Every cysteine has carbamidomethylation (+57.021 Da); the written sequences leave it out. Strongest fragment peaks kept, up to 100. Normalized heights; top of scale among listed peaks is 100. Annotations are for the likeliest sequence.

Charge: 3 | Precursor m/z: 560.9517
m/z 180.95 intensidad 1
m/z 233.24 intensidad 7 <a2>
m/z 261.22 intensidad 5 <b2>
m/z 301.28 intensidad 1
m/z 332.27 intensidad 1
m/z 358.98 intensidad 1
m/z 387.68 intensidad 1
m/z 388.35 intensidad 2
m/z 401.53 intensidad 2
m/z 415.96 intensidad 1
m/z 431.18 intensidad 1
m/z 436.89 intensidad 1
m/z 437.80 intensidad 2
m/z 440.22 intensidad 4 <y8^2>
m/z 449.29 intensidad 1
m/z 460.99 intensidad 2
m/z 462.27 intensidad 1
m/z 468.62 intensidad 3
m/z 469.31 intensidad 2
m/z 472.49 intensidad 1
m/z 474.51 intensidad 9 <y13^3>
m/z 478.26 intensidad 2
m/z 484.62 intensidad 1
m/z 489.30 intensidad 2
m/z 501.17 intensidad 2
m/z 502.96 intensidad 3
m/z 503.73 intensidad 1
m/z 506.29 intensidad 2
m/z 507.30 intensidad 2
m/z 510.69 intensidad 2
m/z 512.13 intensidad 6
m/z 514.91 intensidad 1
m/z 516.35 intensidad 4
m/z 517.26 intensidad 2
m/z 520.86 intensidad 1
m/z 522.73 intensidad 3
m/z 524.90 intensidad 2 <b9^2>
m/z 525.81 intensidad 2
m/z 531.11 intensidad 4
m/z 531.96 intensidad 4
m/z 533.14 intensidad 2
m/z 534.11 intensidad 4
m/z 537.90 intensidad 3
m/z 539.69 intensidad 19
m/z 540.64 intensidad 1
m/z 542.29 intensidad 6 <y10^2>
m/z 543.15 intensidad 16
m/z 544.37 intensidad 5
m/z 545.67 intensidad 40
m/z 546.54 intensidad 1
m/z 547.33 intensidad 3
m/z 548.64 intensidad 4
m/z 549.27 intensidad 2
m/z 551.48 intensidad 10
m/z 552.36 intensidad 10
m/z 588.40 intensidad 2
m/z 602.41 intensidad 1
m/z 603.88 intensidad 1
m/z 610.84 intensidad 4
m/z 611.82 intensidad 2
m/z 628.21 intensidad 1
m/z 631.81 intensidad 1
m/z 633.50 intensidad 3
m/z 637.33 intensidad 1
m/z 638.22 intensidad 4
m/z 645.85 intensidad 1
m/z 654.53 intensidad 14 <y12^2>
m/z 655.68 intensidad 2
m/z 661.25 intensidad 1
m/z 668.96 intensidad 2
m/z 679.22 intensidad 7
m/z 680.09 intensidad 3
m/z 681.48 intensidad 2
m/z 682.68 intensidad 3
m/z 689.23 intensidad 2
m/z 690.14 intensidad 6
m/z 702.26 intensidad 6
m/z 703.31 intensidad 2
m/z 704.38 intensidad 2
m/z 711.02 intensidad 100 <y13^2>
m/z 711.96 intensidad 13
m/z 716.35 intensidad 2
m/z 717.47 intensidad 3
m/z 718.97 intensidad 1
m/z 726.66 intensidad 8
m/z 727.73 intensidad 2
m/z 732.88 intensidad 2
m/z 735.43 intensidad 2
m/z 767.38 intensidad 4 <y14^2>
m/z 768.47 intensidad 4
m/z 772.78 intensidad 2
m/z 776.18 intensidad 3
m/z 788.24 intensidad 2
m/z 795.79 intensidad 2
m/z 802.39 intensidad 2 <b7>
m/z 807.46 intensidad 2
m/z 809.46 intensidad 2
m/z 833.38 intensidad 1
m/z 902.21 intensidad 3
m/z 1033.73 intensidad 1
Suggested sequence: FLLSHGFVM(ox)DGEGKK
Match probability: 99%
Modifications: oxidation on M9 | Elemental formula: C76H117N19O22S | Calculated monoisotopic mass: 1679.8341 Da | Explained intensity: 33% | Bonds covered: 6 of 14 | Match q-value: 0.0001 | Order taken from the database: S4-H5, G6-F7, V8-M9, D10-K15

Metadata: The sample was obtained from Staphylococcus aureus. Sample details: genotype: wild type; treatment: albumin bait; extract: albumin pull-down. The peptides result from digestion with trypsin. Measured on LTQ Orbitrap Elite (CID). Fragment tolerance: 0.5 m/z.